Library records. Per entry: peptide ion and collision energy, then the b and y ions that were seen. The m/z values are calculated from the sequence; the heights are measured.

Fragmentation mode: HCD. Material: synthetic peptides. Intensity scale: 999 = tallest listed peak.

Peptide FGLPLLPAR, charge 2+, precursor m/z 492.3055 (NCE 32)
  836.535 / 60 <y8>
  779.514 / 20 <y7>
  666.430 / 999 <y6>
  569.377 / 200 <y5>
  456.293 / 310 <y4>
  390.261 / 30 <y7++>
  343.209 / 270 <y3>
  333.719 / 709 <y6++>
  318.181 / 40 <b3>
  205.097 / 230 <b2>
  175.119 / 40 <y1>

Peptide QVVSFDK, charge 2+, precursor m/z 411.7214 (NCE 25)
  694.377 / 50 <y6>
  676.330 / 20 <b6>
  595.309 / 769 <y5>
  496.240 / 999 <y4>
  409.208 / 200 <y3>
  298.158 / 200 <y5++>
  262.140 / 180 <y2>
  228.134 / 80 <b2>
  147.113 / 160 <y1>

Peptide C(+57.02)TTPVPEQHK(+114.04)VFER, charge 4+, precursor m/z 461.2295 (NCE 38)
  1186.596 / 150 <y8>
  1057.554 / 330 <y7>
  929.495 / 649 <y6>
  792.436 / 819 <y5>
  642.328 / 849 <y9++>
  593.802 / 90 <y8++>
  559.254 / 60 <b5>
  550.298 / 999 <y4>
  529.281 / 200 <y7++>
  465.251 / 390 <y6++>
  460.186 / 150 <b4>
  451.230 / 599 <y3>
  428.555 / 50 <y9+++>
  363.133 / 629 <b3>
  304.162 / 210 <y2>
  262.086 / 529 <b2>
  226.119 / 110 <y3++>
  175.119 / 909 <y1>

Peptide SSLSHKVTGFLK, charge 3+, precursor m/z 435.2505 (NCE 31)
  1044.547 / 50 <b10>
  1016.589 / 60 <y9>
  929.557 / 50 <y8>
  792.498 / 440 <y7>
  664.403 / 440 <y6>
  640.341 / 70 <b6>
  608.856 / 509 <y11++>
  565.334 / 999 <y5>
  512.246 / 30 <b5>
  508.798 / 769 <y9++>
  465.282 / 509 <y8++>
  464.287 / 130 <y4>
  407.265 / 40 <y3>
  396.753 / 50 <y7++>
  370.208 / 30 <b7++>
  283.171 / 30 <y5++>
  260.197 / 210 <y2>
  175.071 / 320 <b2>
  147.113 / 569 <y1>

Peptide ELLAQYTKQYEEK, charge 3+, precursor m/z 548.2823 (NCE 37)
  1287.622 / 53 <y10>
  1216.584 / 80 <y9>
  1088.526 / 959 <y8>
  925.463 / 999 <y7>
  824.415 / 666 <y6>
  700.856 / 280 <y11++>
  696.320 / 639 <y5>
  684.346 / 120 <b11++>
  644.314 / 946 <y10++>
  608.796 / 266 <y9++>
  568.261 / 759 <y4>
  544.767 / 533 <y8++>
  538.293 / 27 <b9++>
  463.235 / 240 <y7++>
  412.711 / 160 <y6++>
  405.198 / 213 <y3>
  356.218 / 27 <b3>
  276.155 / 839 <y2>
  243.134 / 373 <b2>
  147.113 / 773 <y1>

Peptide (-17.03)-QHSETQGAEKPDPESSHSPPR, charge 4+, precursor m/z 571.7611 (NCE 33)
  1291.555 / 20 <b12>
  1205.555 / 60 <y11>
  1108.502 / 20 <y10>
  1079.475 / 20 <b10>
  993.475 / 140 <y9>
  951.380 / 130 <b9>
  910.432 / 30 <y17++>
  896.422 / 20 <y8>
  859.908 / 10 <y16++>
  846.361 / 20 <b16++>
  822.338 / 120 <b8>
  802.845 / 20 <b15++>
  795.879 / 150 <y15++>
  767.379 / 130 <y7>
  759.329 / 40 <b14++>
  751.301 / 180 <b7>
  731.850 / 40 <y13++>
  694.279 / 90 <b6>
  680.347 / 80 <y6>
  679.315 / 230 <y19+++>
  667.328 / 90 <y12++>
  650.305 / 80 <y18+++>
  646.281 / 170 <b12++>
  639.273 / 50 <b18+++>
  610.263 / 40 <b17+++>
  607.290 / 170 <y17+++>
  603.281 / 519 <y11++>
  593.315 / 130 <y5>
  573.608 / 40 <y16+++>
  566.221 / 120 <b5>
  554.755 / 90 <y10++>
  530.922 / 70 <y15+++>
  511.915 / 20 <y14+++>
  497.241 / 999 <y9++>
  488.236 / 150 <y13+++>
  465.173 / 130 <b4>
  456.257 / 490 <y4>
  448.715 / 20 <y8++>
  445.221 / 50 <y12+++>
  402.523 / 70 <y11+++>
  384.193 / 110 <y7++>
  376.154 / 50 <b7++>
  369.224 / 400 <y3>
  347.643 / 20 <b6++>
  340.677 / 50 <y6++>
  336.130 / 180 <b3>
  297.161 / 160 <y5++>
  272.172 / 30 <y2>
  249.098 / 549 <b2>
  175.119 / 50 <y1>

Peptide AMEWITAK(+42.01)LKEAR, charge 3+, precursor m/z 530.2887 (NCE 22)
  958.568 / 10 <y8>
  759.411 / 50 <y12++>
  693.891 / 999 <y11++>
  631.291 / 20 <b5>
  629.369 / 559 <y10++>
  536.330 / 330 <y9++>
  518.207 / 40 <b4>
  479.788 / 230 <y8++>
  429.264 / 50 <y7++>
  393.745 / 20 <y6++>
  332.127 / 80 <b3>
  246.156 / 20 <y2>
  203.085 / 160 <b2>